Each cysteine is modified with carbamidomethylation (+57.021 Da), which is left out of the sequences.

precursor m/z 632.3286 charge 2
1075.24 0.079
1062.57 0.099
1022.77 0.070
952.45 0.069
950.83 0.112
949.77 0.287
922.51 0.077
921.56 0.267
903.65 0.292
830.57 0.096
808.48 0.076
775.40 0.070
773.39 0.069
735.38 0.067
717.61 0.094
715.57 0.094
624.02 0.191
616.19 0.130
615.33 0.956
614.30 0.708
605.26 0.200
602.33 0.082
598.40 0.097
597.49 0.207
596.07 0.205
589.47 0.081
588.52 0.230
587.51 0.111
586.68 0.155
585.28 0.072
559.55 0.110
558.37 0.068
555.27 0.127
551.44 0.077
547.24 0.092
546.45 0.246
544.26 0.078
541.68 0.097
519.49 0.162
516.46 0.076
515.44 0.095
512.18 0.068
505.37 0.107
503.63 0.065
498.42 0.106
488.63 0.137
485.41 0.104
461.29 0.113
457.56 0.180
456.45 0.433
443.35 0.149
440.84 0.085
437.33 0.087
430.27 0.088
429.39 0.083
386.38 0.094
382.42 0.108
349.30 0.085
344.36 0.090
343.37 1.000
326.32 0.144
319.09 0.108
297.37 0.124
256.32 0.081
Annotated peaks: b4-H2O 297.37, y3-NH3 326.32, y3 343.37, y4 456.45, y4 M+1 457.56, y6 715.57, b8 808.48, b9-H2O 903.65, b9 921.56, b9 M+1 922.51, y8 949.77, y8 M+1 950.83
Peptide: GASVSFCVLPAR
Chance of being right: 0.90
Alternative assignments: none
Chemical formula: C55H90N16O16S
Calculated mass: 1262.6441 Da
Precursor error: -1.2 ppm
Explained intensity: 30%
Source protein: Synaptojanin-1 (Synj1, Q8CHC4)
Protein's organism: Mus musculus
Stretches of unproven order: G1-V4, S5-F6, C7-V8, P10-R12

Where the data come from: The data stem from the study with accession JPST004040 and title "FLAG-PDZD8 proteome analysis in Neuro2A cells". Sample species: Mus musculus. The peptides result from digestion with trypsin. The measurements were made on LTQ Orbitrap. Fragment masses are of low resolution, good to about 0.5 m/z.